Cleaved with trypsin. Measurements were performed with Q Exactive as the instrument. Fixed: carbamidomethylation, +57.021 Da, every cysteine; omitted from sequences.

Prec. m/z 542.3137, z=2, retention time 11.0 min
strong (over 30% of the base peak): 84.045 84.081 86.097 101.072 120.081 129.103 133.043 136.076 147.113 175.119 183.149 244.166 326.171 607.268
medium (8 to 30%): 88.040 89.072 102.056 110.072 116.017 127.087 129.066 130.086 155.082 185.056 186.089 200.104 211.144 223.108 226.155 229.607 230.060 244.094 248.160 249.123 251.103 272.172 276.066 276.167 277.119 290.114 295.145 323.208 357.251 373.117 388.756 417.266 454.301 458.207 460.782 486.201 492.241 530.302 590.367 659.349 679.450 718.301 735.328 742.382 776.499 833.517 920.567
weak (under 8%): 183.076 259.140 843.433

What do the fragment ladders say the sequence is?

Precursor: m/z 542.3137; charge: 2+; neutral mass: 1082.613 Da.

y series read C-terminus first; origin at water plus a proton (19.018):
y1 147.113: +128.095 = K
y2 244.166: +97.053 = P
y3 357.251: +113.085 = L/I
y4 454.301: +97.050 = P
y6 679.450: +225.149 = a mass that would fit K + P
y7 776.499: +97.049 = P
y8 833.517: +57.018 = G
y9 920.567: +87.050 = S
From: last y ion; to: whole peptide (MH+); difference: 163.05 = Y

That gives YSGP[225.149]PLPK; these steps do not settle the rest. Leu and Ile weigh the same, so both are written L.

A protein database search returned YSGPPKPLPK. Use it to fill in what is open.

- PK: calculated 225.148, observed 225.149
Peptide mass: 1082.612 Da (calculated).

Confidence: confident
Fragment ions: [(147.113, "y1 +K"), (244.166, "y2 +P"), (357.251, "y3 +L"), (454.301, "y4 +P"), (679.450, "y6 +PK"), (776.499, "y7 +P"), (388.756, "y7++"), (833.517, "y8 +G"), (417.266, "y8++"), (920.567, "y9 +S"), (460.782, "y9++"), (251.103, "b2 +YS"), (129.103, "y1-H2O"), (130.086, "y1-NH3"), (226.155, "y2-H2O"), (290.114, "b3-H2O"), (223.108, "a2"), (323.208, "int. PPK"), (84.081, "imm(K-NH3)"), (86.097, "imm(L/I)"), (136.076, "imm(Y)")]